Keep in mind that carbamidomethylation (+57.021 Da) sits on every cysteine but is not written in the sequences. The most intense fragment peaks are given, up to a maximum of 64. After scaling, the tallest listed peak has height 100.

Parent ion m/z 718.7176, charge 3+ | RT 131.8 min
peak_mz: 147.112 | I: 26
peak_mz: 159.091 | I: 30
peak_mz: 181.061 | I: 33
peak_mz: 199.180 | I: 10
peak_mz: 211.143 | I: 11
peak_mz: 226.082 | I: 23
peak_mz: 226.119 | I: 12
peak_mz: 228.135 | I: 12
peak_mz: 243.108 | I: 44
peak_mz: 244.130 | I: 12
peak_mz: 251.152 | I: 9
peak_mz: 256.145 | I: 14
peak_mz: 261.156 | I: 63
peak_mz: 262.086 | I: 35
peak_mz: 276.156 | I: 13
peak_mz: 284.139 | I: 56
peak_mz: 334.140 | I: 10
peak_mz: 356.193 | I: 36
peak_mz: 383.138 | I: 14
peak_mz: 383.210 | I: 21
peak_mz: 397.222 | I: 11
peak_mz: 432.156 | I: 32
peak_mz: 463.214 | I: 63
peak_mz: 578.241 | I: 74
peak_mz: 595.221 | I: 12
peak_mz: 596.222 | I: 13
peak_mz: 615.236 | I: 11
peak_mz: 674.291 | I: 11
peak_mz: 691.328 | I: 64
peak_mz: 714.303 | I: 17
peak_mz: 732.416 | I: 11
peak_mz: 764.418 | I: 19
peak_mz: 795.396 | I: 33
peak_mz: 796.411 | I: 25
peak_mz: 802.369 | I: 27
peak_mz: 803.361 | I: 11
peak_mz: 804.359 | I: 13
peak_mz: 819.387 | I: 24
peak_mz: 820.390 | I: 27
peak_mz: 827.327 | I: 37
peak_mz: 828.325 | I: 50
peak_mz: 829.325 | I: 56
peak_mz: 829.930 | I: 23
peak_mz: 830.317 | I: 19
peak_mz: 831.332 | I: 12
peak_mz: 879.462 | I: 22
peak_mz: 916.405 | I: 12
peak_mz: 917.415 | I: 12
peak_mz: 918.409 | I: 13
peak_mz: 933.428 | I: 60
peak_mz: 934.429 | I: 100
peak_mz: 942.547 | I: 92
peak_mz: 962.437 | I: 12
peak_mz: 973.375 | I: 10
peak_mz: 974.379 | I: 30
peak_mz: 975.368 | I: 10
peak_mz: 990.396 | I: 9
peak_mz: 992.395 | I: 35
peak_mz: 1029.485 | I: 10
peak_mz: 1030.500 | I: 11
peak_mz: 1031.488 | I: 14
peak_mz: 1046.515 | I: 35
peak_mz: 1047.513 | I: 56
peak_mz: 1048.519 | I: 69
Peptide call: LPWVMGYDLHPLTLIEEK, 99%
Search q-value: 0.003
Source protein: MBL fold metallo-hydrolase (B9G79_04775, A0A1Z3N653)
Precursor neutral mass: 2153.131 Da
Order not fixed by the main ion series: L1-P2, G6-D8, L9-H10, P11-L12, T13-E16
Assignments:
147.11  y1
159.09  Imm-W
211.14  b2
276.16  y2
397.22  b3
732.42  y6
764.42  y13²⁺
829.93  y14²⁺
879.46  y15²⁺
942.55  y8
962.44  b8

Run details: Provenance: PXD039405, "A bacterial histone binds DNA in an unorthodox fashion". Recorded for this sample: organism: Bdellovibrio bacteriovorus; material: cells; extract: whole cell extract; method: Q Exactive, HCD, 120 min gradient. Proteins were cut into peptides with trypsin. Fragmentation type: HCD.